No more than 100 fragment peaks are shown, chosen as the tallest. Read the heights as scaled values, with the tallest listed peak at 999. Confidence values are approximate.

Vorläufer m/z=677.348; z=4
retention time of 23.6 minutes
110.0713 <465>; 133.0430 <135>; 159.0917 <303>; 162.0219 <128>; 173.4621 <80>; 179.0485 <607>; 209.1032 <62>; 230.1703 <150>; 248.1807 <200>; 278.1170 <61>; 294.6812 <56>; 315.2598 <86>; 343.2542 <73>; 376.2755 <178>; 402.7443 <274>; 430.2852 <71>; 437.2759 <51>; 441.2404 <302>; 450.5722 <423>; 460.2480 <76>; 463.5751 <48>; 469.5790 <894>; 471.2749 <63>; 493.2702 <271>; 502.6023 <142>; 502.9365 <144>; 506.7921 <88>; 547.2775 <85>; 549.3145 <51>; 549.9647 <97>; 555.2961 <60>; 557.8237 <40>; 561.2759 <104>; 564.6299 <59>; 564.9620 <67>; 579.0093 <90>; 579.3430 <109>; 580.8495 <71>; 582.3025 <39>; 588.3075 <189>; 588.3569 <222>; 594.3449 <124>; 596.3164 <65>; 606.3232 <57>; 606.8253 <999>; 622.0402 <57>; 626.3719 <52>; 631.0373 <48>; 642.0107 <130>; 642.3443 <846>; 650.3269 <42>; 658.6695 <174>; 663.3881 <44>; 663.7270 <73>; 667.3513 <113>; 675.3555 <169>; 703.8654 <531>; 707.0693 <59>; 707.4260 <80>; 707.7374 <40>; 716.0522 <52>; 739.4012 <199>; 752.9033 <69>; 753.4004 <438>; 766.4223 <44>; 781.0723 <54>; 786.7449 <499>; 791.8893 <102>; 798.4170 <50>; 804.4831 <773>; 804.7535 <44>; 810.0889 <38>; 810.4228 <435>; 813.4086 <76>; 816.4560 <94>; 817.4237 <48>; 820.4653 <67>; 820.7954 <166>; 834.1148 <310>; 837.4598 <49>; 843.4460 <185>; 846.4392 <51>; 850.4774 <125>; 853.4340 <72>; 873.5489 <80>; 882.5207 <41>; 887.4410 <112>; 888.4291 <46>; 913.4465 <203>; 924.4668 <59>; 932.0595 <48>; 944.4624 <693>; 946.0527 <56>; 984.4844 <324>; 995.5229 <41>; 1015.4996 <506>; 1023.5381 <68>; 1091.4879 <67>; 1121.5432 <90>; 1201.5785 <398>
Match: (+229.16)-SIPLRDGEDHGVWAGGLRPDAVC(+57.02) [near certain]
PTMs: a TMT 6/10/11-plex tag on the N-terminus and carbamidomethylation on C23
Formula: C114[13C]4H185N34[15N]O36S
Calculated monoisotopic mass: 2705.3547 Da
Intensity explained: 51%
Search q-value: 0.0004
Protein match: Tektin-1 (TEKT1, Q969V4)
Position in protein: 396-418
Stretches of unproven order: S1-I2, P3-E8, G16-L17, P19-D20
What each peak is: 110.07: imm. H; 133.04: imm. C(cam); 159.09: imm. W; 179.05: y1; 230.17: intact tag; 278.12: y2; 430.29: b2; 450.57: b10^3; 469.58: b11^3; 502.60: b12^3; 502.94: b12^3+i; 549.31: b8^2; 564.63: b13^3; 564.96: b13^3+i; 588.31: b14^3; 606.83: b9^2; 675.36: b10^2; 703.87: b11^2; 716.05: b18^3; 753.40: b12^2; 786.74: b20^3; 810.42: b21^3; 843.45: b22^3; 846.44: b13^2; 887.44: y8; 944.46: y9; 995.52: b17^2; 1015.50: y10; 1201.58: y11

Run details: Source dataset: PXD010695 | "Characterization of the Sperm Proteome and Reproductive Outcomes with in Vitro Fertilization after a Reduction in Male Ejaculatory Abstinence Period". The origin of the sample is Homo sapiens. Digestion was done with trypsin. The measurements used Orbitrap Fusion as the mass spectrometer and HCD for fragmentation.